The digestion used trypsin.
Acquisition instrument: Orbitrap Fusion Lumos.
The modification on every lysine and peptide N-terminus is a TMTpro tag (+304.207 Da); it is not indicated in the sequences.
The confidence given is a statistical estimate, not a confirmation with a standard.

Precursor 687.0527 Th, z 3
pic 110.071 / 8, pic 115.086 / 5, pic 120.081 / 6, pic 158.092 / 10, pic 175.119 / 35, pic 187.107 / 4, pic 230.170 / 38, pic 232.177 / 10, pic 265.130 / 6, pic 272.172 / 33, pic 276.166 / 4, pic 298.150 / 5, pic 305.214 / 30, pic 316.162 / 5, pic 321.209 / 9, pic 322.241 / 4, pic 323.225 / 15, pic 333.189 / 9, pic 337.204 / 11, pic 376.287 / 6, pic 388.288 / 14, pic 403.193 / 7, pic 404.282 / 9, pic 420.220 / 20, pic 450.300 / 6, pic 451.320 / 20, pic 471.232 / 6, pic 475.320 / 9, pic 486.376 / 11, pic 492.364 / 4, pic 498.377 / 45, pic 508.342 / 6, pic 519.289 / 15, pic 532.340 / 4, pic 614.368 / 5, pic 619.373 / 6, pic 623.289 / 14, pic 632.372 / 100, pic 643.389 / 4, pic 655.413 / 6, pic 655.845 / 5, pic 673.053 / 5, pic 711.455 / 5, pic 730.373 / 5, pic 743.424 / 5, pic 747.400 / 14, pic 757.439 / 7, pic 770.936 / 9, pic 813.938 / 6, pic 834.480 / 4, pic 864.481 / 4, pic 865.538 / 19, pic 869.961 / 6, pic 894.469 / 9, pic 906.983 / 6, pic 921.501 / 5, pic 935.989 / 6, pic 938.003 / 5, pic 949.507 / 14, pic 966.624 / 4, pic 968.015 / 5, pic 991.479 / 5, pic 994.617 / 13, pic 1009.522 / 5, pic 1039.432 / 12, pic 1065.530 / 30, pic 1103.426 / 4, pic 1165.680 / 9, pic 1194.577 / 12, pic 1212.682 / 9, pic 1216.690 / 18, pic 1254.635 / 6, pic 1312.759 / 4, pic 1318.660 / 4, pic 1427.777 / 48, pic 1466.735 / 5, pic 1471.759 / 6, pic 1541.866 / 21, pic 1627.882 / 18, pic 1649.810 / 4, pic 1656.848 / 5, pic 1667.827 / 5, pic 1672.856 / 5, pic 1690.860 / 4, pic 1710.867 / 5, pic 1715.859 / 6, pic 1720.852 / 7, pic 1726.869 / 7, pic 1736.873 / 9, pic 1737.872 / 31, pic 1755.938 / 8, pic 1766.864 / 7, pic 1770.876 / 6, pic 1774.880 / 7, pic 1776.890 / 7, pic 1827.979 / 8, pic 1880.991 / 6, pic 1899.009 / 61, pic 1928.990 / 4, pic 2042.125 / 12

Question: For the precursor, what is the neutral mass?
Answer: 2058.136 Da, which is the difference m/z − 1.00728 multiplied by 3.

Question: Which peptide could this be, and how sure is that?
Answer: QKEGNFDIVSGTR
Confidence: confident, 99%

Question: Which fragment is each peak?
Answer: 120.081 -> immonium F | 158.092 -> y1-NH3 | 175.119 -> y1 | 276.166 -> y2 | 305.214 -> whole tag | 316.162 -> y3-NH3 | 333.189 -> y3 | 403.193 -> y4-NH3 | 420.220 -> y4 | 519.289 -> y5 | 614.368 -> y6-H2O | 619.373 -> int KEG | 632.372 -> y6 | 730.373 -> y7-NH3 | 747.400 -> y7 | 770.936 -> b8^2+ | 813.938 -> y12^2+ | 894.469 -> y8 | 966.624 -> a3 | 991.479 -> y9-NH3 | 994.617 -> b3 | 1065.530 -> y10 | 1165.680 -> b5 | 1194.577 -> y11 | 1312.759 -> b6 | 1427.777 -> b7